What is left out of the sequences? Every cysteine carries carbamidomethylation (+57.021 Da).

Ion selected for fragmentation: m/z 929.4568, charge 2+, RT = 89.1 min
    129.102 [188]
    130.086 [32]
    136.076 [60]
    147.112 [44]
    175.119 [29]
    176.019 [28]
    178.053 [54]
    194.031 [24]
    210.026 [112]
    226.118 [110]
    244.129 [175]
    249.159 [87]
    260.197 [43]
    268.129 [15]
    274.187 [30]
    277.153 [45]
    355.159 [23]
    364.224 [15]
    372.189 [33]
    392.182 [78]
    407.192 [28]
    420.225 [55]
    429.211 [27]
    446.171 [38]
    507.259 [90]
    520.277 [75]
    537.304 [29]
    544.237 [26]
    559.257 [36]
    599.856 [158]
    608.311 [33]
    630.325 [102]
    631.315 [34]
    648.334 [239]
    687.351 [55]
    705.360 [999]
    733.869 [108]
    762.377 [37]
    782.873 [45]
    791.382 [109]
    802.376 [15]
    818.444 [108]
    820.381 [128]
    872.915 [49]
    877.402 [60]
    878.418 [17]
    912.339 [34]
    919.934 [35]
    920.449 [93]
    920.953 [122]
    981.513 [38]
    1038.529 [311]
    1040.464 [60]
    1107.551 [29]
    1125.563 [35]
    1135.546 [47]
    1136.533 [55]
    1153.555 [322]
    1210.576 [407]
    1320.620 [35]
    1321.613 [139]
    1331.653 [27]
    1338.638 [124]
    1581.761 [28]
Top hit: LYDKQGN(+0.98)GYIPTSCLK
Estimated probability: 75%
Neutral mass: 1856.899 Da
Identified fragments: 129.102 is y1-H2O+; 130.086 is y1-NH3+; 136.076 is immonium Y; 147.112 is y1+; 244.129 is DK internal; 249.159 is a2+; 260.197 is y2+; 277.153 is b2+; 372.189 is DKQ internal; 392.182 is b3+; 407.192 is YDK internal; 420.225 is y3+; 429.211 is DKQG internal; 446.171 is PTSC internal; 507.259 is y4+; 520.277 is b4+; 559.257 is PTSCL internal; 608.311 is y5+; 630.325 is b5-H2O+; 631.315 is b5-NH3+; 648.334 is b5+; 687.351 is b6-H2O+; 705.360 is b6+; 733.869 is y13++; 782.873 is y14-NH3++; 791.382 is y14++; 802.376 is b7-H2O+; 818.444 is y7+; 820.381 is b7+; 872.915 is y15++; 877.402 is b8+; 920.449 is parent-H2O++; 920.953 is parent-NH3++; 981.513 is y8+; 1038.529 is y9+; 1040.464 is b9+; 1125.563 is a10+; 1135.546 is b10-H2O+; 1136.533 is b10-NH3+; 1153.555 is b10+; 1210.576 is y11+; 1320.620 is y12-H2O+; 1321.613 is y12-NH3+; 1338.638 is y12+; 1581.761 is y14+

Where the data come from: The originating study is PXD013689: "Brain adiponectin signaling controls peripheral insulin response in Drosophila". The material is from Drosophila melanogaster. Sample details: material: whole larvae lysate; extract: anti-Myc immunoprecipitation. The enzyme used for digestion was trypsin. Instrument of acquisition: Q Exactive.